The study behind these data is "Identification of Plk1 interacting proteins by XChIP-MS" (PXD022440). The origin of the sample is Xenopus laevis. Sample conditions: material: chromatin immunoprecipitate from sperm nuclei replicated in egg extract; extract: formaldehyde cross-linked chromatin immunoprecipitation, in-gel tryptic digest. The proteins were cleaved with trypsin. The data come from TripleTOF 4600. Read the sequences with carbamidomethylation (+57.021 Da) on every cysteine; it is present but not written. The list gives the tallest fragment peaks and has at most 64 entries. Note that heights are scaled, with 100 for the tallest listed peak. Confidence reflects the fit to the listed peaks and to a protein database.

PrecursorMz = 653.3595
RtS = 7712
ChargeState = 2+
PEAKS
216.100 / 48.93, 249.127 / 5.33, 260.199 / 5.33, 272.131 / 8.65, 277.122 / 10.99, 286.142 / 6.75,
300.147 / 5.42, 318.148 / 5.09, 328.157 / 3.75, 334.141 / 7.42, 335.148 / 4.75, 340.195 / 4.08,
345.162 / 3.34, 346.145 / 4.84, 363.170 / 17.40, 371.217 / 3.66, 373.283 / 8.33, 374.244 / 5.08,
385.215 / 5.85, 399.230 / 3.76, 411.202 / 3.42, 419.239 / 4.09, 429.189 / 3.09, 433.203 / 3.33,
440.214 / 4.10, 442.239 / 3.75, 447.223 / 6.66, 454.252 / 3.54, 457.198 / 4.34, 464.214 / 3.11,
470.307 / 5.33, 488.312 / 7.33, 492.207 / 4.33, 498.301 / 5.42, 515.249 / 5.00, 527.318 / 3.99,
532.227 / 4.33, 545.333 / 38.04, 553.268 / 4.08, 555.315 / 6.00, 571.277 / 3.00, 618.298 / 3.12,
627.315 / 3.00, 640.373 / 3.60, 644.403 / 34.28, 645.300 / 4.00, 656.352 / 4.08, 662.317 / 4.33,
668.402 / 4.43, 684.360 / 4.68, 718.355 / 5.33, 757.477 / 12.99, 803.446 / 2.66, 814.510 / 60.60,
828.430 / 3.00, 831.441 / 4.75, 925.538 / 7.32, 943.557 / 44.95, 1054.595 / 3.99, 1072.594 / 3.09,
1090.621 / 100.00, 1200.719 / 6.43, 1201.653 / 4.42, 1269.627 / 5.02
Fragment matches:
* 260.199 = y2 +IK
* 373.283 = y3 +L
* 488.312 = y4 +D
* 545.333 = y5 +G
* 644.403 = y6 +V
* 757.477 = y7 +I
* 814.510 = y8 +G
* 943.557 = y9 +E
* 1090.621 = y10 +F
* 216.100 = b2 +SQ
* 363.170 = b3 +F
* 492.207 = b4 +E
* 662.317 = b6 +GI
* 470.307 = y4-H2O
* 527.318 = y5-H2O
* 925.538 = y9-H2O
* 1201.653 = y11-NH3
* 345.162 = b3-H2O
* 346.145 = b3-NH3
* 645.300 = b6-NH3
* 464.214 = a4
* 249.127 = internal FE-CO
* 277.122 = internal FE
* 286.142 = internal GDL
* 334.141 = internal FEG
* 399.230 = internal EGIV
Peptide: SQFEGIVGDLIK
Estimated confidence: high, 99%
Mods: none; Theoretical neutral mass: 1304.6976 Da; Error: +5.2 ppm; Intensity explained: 73%; Bonds covered: 9 of 11; Residues whose order the peaks leave open: S1-Q2, I11-K12